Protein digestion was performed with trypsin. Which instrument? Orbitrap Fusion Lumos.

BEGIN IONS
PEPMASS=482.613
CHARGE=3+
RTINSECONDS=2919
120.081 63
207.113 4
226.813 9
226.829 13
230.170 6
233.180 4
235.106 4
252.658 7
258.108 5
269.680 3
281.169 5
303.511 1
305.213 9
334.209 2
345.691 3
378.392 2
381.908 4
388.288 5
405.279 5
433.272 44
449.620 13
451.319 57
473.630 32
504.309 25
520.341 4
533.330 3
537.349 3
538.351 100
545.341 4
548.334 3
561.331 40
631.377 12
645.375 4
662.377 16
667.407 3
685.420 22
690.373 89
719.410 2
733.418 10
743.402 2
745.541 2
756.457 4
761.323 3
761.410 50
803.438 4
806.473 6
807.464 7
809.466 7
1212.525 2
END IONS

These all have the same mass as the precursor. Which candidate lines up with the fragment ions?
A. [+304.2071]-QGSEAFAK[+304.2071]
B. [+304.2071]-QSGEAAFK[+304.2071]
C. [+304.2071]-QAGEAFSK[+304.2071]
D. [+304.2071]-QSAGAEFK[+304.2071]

Option C, [+304.2071]-QAGEAFSK[+304.2071].

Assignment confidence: 0.99
What each peak is:
- F immonium, 120.081
- internal FS-CO, 207.113
- internal FS, 235.106
- internal AGE, 258.108
- y2++, 269.680
- tag ion, 305.213
- y3-H2O++, 334.209
- a1, 405.279
- b1, 433.272
- y1, 451.319
- b2, 504.309
- y2-H2O, 520.341
- y2, 538.351
- b3, 561.331
- a4, 662.377
- y3-H2O, 667.407
- y3, 685.420
- b4, 690.373
- a5, 733.418
- b5-H2O, 743.402
- y4, 756.457
- b5, 761.410